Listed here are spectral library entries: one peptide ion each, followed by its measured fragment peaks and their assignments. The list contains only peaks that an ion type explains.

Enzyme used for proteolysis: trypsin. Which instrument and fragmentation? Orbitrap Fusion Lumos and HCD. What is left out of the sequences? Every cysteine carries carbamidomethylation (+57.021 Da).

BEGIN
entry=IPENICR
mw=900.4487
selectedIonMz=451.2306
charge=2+
'102.0547': 8 imm(E);
'175.1184': 31 y1;
'183.1488': 29 a2;
'211.1436': 13 b2;
'385.6833': 8 y6-H2O++;
'394.6893': 100 y6++;
'448.2349': 8 y3;
'562.2760': 38 y4;
'691.3185': 52 y5;
'788.3707': 46 y6
END
Confidence: 0.99

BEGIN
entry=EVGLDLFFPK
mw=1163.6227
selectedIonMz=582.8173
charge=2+
'120.0803': 25 imm(F);
'201.1228': 85 a2;
'211.1075': 29 b2-H2O;
'229.1183': 21 b2;
'244.1649': 83 y2;
'286.1387': 27 b3;
'391.2337': 45 y3;
'496.2390': 24 b5-H2O;
'651.3840': 28 y5;
'766.4116': 71 y6;
'936.5134': 100 y8
END
Confidence: 0.99

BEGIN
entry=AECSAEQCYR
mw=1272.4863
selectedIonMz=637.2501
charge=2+
'133.0429': 31 imm(C(cam));
'173.0915': 37 a2;
'201.0860': 20 b2;
'248.0695': 16 internal CS;
'301.0960': 13 internal CSA-H2O;
'319.1062': 16 internal CSA;
'361.1173': 33 b3;
'498.2113': 17 y3;
'537.2084': 16 y8++;
'626.2696': 42 y4;
'755.3135': 61 y5;
'826.3514': 45 y6;
'913.3832': 100 y7;
'1073.4114': 76 y8
END
Confidence: 0.99

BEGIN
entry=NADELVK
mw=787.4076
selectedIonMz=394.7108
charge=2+
'86.0963': 40 imm(L/I);
'87.0552': 21 a1;
'88.0392': 19 imm(D);
'129.1021': 56 y1-H2O;
'130.0861': 52 y1-NH3;
'147.1126': 100 y1;
'158.0922': 52 a2;
'186.0873': 12 b2;
'245.0768': 27 internal DE;
'246.1810': 59 y2;
'316.1136': 11 internal ADE;
'358.1609': 32 internal DEL;
'359.2652': 14 y3;
'429.1981': 13 internal ADEL;
'470.2976': 19 y4-H2O;
'488.3076': 31 y4;
'603.3358': 48 y5;
'674.3720': 27 y6
END
Confidence: 0.99